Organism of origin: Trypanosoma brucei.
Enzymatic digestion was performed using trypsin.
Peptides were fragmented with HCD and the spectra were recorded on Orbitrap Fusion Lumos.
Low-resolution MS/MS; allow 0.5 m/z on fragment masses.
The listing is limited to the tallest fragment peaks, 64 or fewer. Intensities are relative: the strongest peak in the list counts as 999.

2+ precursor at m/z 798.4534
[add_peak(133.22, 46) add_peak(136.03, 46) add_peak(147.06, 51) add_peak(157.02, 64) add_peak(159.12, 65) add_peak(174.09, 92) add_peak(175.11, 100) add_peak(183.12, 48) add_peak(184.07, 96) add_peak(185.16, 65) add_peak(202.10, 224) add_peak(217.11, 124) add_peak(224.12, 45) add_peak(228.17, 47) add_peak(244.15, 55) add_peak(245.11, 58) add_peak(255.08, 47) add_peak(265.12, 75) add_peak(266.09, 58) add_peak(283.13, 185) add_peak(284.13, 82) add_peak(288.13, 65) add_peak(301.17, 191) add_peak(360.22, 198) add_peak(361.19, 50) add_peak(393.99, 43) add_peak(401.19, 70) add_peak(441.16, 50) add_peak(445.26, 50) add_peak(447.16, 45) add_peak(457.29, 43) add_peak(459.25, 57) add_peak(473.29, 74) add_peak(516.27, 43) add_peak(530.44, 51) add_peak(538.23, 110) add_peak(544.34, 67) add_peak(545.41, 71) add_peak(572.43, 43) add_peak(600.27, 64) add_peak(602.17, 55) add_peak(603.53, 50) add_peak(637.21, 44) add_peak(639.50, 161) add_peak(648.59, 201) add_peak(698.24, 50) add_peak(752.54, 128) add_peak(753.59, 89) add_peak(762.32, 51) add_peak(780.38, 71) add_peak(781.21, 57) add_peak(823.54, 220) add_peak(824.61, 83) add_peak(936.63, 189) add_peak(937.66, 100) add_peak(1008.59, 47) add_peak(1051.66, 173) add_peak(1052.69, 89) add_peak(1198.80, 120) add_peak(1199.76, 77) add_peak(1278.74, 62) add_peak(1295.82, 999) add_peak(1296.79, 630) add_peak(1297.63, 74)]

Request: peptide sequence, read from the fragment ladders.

The 2+ precursor at m/z 798.4534 corresponds to a neutral mass of 1594.892 Da.

y ladder as read from the C-terminus, with water plus a proton (19.018) as the base:
y1 175.11: +156.09 = R
y2 288.13: +113.02 = L/I
y3 401.19: +113.06 = L/I
y4 538.23: +137.04 = H
y5 639.50: +101.27 = T
y6 752.54: +113.04 = L/I
y7 823.54: +71.00 = A
y8 936.63: +113.09 = L/I
y9 1051.66: +115.03 = D
y10 1198.80: +147.14 = F
y11 1295.82: +97.02 = P
Beyond the last y ion, up to the whole peptide (MH+): 300.08 = a mass that would fit H + Y, or N + W

Series: b; read from: N-terminus; start: a proton (1.007):
b2 202.10: +201.09 = a mass that would fit N + S
b3 301.17: +99.07 = V
b5 545.41: +244.24 = a mass that would fit D + E, or F + P, or L/I + M, or M(+15.99) + P

What the steps support is [201.09 Da]VPFDLALTHLLR; they leave the rest open. Each L may be isoleucine.

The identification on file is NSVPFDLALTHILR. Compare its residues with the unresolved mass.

NS weighs 201.075, for the gap of 201.09.
Total: 1594.883 Da calculated, 1594.892 Da from the precursor.

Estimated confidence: 0.99
Ion assignments: y_11 at 1295.82, y_11 iso1 at 1296.79, b_2 at 202.10, y_7 at 823.54, y_11²⁺ at 648.59, b_3 at 301.17, y_8 at 936.63, b_3-H2O at 283.13, y_9 at 1051.66, y_5 at 639.50, y_6 at 752.54, y_10 at 1198.80, y_4 at 538.23, y_1 at 175.11, y_8 iso1 at 937.66, b_2-H2O at 184.07, a_2 at 174.09, y_9 iso1 at 1052.69, y_7 iso1 at 824.61, y_10 iso1 at 1199.76, b_5 at 545.41, y_3 at 401.19, y_2 at 288.13, y_11-NH3 at 1278.74